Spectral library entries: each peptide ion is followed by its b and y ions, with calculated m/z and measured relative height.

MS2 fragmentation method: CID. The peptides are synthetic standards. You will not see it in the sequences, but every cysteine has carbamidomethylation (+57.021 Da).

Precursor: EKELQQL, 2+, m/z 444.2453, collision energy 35
```
132.102(0.19) = y1
260.160(0.67) = y2
314.669(0.11) = b5++
378.698(1.00) = b6++
379.724(0.22) = y6++
387.187(0.67) = b3
388.219(0.59) = y3
500.271(0.11) = b4
501.303(0.11) = y4
628.330(0.26) = b5
630.346(0.33) = y5
756.389(0.30) = b6
```

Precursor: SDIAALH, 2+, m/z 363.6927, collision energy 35
```
156.077(0.03) = y1
203.066(0.50) = b2
262.663(0.23) = y5++
269.161(0.05) = y2
316.150(0.38) = b3
320.177(0.01) = y6++
340.198(0.32) = y3
387.187(0.13) = b4
411.235(0.97) = y4
458.225(0.03) = b5
524.319(1.00) = y5
571.309(0.02) = b6
639.346(0.02) = y6
```

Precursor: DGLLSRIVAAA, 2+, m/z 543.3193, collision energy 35
```
161.092(0.02) = y2
232.129(0.10) = y3
286.140(0.05) = b3
331.198(0.04) = y4
399.224(0.04) = b4
400.753(0.01) = y8++
427.758(0.04) = b8++
444.282(0.01) = y5
463.277(0.15) = b9++
486.256(0.02) = b5
498.795(1.00) = b10++
600.383(0.01) = y6
642.357(0.02) = b6
687.415(0.10) = y7
755.441(0.09) = b7
800.499(0.08) = y8
854.509(0.44) = b8
925.547(0.22) = b9
```

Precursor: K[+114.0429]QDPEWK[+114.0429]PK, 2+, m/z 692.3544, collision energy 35
```
244.166(0.13) = y2
336.695(0.02) = y4++
371.204(0.15) = b2
486.231(0.63) = b3
570.775(0.02) = b7++
619.302(0.02) = b8++
672.383(0.17) = y4
712.326(0.08) = b5
801.425(0.02) = y5
898.405(1.00) = b6
1013.505(0.45) = y7
1140.543(0.32) = b7
1141.564(0.16) = y8
```